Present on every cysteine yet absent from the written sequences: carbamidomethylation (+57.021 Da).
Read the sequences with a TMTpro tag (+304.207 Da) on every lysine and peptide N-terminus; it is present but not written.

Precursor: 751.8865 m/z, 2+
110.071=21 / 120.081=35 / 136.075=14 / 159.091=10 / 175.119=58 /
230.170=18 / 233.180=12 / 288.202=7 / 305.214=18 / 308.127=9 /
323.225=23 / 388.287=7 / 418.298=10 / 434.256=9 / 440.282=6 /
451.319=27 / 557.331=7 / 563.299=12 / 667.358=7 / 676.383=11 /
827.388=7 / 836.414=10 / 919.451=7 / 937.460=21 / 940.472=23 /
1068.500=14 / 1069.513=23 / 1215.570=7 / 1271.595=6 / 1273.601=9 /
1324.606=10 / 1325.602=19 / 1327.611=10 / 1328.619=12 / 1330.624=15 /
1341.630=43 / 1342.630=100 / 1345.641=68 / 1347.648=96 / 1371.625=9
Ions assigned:
175.119	y1 +R
288.202	y2 +I
667.358	y5 +TMF
827.388	y6 +C
940.472	y7 +L
1069.513	y8 +E
434.256	b1 +E
563.299	b2 +E
676.383	b3 +L
836.414	b4 +C
937.460	b5 +T
1068.500	b6 +M
1215.570	b7 +F
919.451	b5-H2O
120.081	F immonium
305.214	tag ion
Call: EELCTMFIR (confidence 0.99)
Modifications: only the fixed ones
Elemental formula: C59[13C]7H108N14[15N]2O19S2
Monoisotopic mass: 1501.7594 Da
Explained intensity: 32%
Bonds covered: 8 of 8
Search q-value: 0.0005
Species: Homo sapiens

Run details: Sample source (organism): Homo sapiens. The digest was prepared with trypsin. MS instrument: Orbitrap Exploris 480 | fragmentation: HCD.